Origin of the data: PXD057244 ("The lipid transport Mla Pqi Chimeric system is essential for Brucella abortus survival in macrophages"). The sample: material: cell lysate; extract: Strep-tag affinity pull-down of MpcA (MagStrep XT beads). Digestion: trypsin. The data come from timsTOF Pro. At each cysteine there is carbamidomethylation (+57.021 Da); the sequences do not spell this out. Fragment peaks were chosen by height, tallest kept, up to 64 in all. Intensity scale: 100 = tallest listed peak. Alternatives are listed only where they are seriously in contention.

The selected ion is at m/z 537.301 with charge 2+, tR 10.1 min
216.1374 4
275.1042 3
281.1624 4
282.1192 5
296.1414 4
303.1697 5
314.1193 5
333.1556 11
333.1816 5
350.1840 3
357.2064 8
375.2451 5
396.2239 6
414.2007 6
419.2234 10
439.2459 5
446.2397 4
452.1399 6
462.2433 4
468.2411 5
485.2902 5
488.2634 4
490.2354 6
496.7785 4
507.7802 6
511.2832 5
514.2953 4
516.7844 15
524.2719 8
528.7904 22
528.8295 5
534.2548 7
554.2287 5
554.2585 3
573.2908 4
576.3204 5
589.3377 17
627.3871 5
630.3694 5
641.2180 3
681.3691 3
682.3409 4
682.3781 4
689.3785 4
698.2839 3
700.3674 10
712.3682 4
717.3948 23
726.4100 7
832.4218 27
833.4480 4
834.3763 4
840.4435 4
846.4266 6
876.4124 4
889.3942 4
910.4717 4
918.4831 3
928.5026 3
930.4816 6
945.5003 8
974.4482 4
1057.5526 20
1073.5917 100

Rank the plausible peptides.
KIDQGLANSK
Reliability: 99%
Competing matches: none close

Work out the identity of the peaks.
419.22 is y4; 589.34 is y6; 717.39 is y7; 832.42 is y8; 945.50 is y9; 357.21 is b3; 726.41 is b7; 840.44 is b8; 216.14 is y2-18; 514.30 is y5-18; 700.37 is y7-17; 468.24 is b4-17; 910.47 is b9-17; 528.79 is parent-17(2+); 1073.59 is parent; 414.20 is internal-IDQG

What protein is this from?
Probable 2' cyclic ADP-D-ribose synthase TcpB (btp1, Q2YPC4), residues 164 to 173.